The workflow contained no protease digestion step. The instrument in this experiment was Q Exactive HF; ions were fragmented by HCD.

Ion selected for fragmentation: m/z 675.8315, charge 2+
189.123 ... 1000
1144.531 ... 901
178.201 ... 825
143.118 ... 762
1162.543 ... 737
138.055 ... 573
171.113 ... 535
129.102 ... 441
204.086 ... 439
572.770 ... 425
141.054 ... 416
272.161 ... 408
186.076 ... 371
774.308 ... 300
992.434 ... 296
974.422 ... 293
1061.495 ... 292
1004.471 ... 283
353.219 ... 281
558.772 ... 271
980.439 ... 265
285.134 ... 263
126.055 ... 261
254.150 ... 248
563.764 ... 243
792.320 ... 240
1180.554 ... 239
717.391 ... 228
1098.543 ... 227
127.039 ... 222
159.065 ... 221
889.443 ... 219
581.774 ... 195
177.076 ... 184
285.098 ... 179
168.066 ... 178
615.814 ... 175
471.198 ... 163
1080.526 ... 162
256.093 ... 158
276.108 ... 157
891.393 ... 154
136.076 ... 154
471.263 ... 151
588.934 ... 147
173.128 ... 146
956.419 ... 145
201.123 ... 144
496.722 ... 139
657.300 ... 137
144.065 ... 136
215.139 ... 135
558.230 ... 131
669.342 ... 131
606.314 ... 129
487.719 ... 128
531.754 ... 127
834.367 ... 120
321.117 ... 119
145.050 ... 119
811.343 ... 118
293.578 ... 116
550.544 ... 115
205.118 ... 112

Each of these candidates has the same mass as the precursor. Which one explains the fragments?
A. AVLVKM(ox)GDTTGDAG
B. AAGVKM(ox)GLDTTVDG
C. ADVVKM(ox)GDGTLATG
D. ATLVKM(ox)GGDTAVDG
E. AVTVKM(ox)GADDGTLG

Option E. b and y ions matched to peaks: 2 for A, 0 for B, 0 for C, 2 for D and 10 for E.

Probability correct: 99%
Ion assignments:
ion	m/z
y2	189.12
y10	980.44
y12	1180.55
b2	171.11
b3	272.16
b9	889.44
b10	1004.47
b11	1061.50
b12	1162.54
b12(2+)	581.77
b3-H2O	254.15
b4-H2O	353.22
b12-CH4SO	1098.54
b12-H2O	1144.53
b12-H2O(2+)	572.77
a2	143.12